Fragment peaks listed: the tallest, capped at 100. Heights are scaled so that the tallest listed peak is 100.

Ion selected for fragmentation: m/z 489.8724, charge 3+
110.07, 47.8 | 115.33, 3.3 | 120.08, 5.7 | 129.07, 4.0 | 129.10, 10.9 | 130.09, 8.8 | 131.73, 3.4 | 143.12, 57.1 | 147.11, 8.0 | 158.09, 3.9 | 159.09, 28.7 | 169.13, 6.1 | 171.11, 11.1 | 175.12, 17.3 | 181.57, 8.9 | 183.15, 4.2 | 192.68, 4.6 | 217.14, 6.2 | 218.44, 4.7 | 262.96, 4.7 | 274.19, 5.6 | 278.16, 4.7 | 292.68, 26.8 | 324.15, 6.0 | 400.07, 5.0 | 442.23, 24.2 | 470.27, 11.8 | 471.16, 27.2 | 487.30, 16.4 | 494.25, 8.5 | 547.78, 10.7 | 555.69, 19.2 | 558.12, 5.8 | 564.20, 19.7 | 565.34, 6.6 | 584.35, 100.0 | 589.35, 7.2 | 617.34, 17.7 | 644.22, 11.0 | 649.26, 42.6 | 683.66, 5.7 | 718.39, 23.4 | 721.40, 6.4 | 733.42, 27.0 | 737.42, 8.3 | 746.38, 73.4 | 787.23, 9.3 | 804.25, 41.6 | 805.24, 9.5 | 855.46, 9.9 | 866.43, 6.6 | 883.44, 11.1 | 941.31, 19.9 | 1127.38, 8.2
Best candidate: AVGIWHC(cam)GSC(cys)MK [85%]
Elemental formula: C60H94N18O17S4
Calculated mass: 1466.5927 Da
Backbone bonds with an ion: 7 of 11
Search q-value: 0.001
Protein's organism: Homo sapiens
Fragment annotation: a(2)+ = 143.12 | H immonium = 110.07 | y(10)++ = 649.26 | y(6)+ = 804.25 | W immonium = 159.09 | y(7)++ = 471.16 | y(7)+ = 941.31 | y(8)++ = 564.20 | y(8)-NH3++ = 555.69 | b(2)+ = 171.11 | y(5)+ = 644.22 | y(1)-H2O+ = 129.10 | y(6)-NH3+ = 787.23 | y(1)-NH3+ = 130.09 | internal GIWH = 494.25 | y(1)+ = 147.11 | internal WH = 324.15 | y(2)+ = 278.16

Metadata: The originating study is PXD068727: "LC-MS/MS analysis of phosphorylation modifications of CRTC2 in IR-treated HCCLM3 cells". The sample analysed here came from Homo sapiens. The sample: strain: HCCLM3; material: cells; treatment: ionizing irradiation; extract: CRTC2 pull-down, tryptic digest. The enzyme used for digestion was trypsin. Instrument used: Orbitrap Eclipse. Fragmentation used: HCD.